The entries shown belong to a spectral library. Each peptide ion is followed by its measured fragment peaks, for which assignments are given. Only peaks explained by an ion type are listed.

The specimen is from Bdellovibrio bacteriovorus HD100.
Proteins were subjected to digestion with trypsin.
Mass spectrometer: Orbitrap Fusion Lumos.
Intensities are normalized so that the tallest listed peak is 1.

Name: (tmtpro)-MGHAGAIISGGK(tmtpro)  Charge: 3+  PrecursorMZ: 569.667
110.071 : 0.05 <immonium H>
315.671 : 0.32 <b3++>
351.189 : 0.21 <b4++>
379.700 : 1.00 <b5++>
415.219 : 0.83 <b6++>
436.254 : 0.03 <b1>
451.319 : 0.04 <y1>
471.761 : 0.08 <b7++>
493.276 : 0.14 <b2>
508.341 : 0.06 <y2>
528.303 : 0.01 <b8++>
565.363 : 0.16 <y3>
602.341 : 0.02 <a3>
630.334 : 0.07 <b3>
634.384 : 0.01 <y4-H2O>
652.394 : 0.35 <y4>
701.371 : 0.02 <b4>
758.389 : 0.02 <b5>
765.478 : 0.16 <y5>
801.439 : 0.03 <a6>
829.430 : 0.07 <b6>
878.561 : 0.02 <y6>
942.515 : 0.01 <b7>
1006.623 : 0.01 <y8>
Probability correct: 99%

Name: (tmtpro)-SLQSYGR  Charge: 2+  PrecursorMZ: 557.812
215.113 : 0.36 <y2-NH3>
232.140 : 0.20 <y2>
305.215 : 0.20 <cleaved tag>
329.181 : 0.10 <internal-LQS>
378.176 : 0.26 <y3-NH3>
392.247 : 0.57 <b1>
395.203 : 0.29 <y3>
465.210 : 0.14 <y4-NH3>
477.335 : 0.10 <a2>
482.236 : 0.34 <y4>
505.330 : 0.74 <b2>
548.807 : 0.42 <parent-H2O++>
549.301 : 0.08 <parent-NH3++>
593.266 : 0.14 <y5-NH3>
605.393 : 0.14 <a3>
610.294 : 0.26 <y5>
633.390 : 0.89 <b3>
692.427 : 0.12 <a4>
702.412 : 0.49 <b4-H2O>
703.400 : 0.08 <b4-NH3>
720.421 : 1.00 <b4>
723.377 : 0.28 <y6>
865.473 : 0.17 <b5-H2O>
866.455 : 0.07 <b5-NH3>
Probability correct: 99%